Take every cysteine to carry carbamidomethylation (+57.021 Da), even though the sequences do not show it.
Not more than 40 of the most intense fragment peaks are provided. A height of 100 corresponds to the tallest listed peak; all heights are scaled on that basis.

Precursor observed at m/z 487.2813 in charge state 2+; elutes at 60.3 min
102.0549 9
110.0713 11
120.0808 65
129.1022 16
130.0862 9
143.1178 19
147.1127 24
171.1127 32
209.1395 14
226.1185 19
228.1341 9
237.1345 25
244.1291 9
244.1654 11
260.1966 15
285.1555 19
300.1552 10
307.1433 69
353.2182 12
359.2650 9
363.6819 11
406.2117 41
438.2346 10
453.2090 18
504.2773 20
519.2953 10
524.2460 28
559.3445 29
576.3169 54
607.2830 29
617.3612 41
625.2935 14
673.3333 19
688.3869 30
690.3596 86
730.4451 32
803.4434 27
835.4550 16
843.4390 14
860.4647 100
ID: LGLNGLVCK, 99%
Modifications: only the fixed ones; Explained intensity: 54%; Backbone bonds with an ion: 8 of 8; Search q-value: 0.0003; Residues the ladder does not order: none
Ions assigned: y1 +K (147.1127); y2 +C (307.1433); y3 +V (406.2117); y4 +L (519.2953); y5 +G (576.3169); y6 +N (690.3596); y7 +L (803.4434); y8 +G (860.4647); b2 +LG (171.1127); y1-H2O (129.1022); y1-NH3 (130.0862); y6-NH3 (673.3333); y8-NH3 (843.4390); b5-NH3 (438.2346); a2 (143.1178); int(LN) (228.1341); int(GLN) (285.1555)

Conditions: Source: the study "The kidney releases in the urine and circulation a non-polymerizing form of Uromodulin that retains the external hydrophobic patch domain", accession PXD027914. Sample details: organism: Homo sapiens; method: Orbitrap Fusion Lumos, trypsin digest, EThcD. For digestion, trypsin was used. The method of fragmentation was HCD.